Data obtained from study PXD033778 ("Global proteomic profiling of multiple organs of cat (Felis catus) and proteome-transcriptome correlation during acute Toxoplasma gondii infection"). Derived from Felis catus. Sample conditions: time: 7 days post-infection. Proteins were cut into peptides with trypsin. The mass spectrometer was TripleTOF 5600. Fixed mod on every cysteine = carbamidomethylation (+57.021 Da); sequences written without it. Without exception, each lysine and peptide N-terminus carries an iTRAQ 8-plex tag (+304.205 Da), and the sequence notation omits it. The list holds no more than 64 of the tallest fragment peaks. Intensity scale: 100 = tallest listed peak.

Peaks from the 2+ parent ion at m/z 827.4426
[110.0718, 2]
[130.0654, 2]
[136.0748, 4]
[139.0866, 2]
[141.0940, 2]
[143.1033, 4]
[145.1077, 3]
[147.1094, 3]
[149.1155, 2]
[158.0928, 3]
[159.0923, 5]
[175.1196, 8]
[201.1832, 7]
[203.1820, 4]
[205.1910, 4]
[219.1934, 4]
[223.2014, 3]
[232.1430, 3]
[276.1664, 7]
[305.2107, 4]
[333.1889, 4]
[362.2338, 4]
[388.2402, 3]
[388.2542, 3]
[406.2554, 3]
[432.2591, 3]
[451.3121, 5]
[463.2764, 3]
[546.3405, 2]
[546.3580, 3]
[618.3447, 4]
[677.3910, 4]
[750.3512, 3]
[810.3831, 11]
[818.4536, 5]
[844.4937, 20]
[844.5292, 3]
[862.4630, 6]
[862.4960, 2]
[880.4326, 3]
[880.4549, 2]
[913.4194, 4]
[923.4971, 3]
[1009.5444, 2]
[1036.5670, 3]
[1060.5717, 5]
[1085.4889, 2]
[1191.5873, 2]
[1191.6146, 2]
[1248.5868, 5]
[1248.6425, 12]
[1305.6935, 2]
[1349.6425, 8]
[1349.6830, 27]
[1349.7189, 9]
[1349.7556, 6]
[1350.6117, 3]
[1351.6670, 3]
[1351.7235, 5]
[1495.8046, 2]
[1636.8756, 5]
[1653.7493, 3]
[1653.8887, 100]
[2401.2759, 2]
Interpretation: TGMTDLLWSLGR
Confidence: near certain, 99%
Could also be: none close
Formula: C66[13C]7H120N19[15N]O21S; Mass error: -9.4 ppm; Share of listed intensity explained: 51%; From protein: Hydroxysteroid 17-beta dehydrogenase 6 (HSD17B6, A0ABI7X751); Species: Felis catus; Order not shown by the fragments: T4-D5, S9-L10
Peak annotations: y1-NH3+ 158.0928, imm. W 159.0923, y1+ 175.1196, y2+ 232.1430, tag ion 305.2107, b1+ 406.2554, y4+ 432.2591, b2+ 463.2764, y5+ 618.3447, b5+ 810.3831, prec-H2O++ 818.4536, y7+ 844.4937, b6+ 923.4971, b7+ 1036.5670, y9+ 1060.5717, y10+ 1191.6146, y11+ 1248.6425, prec+ 1653.8887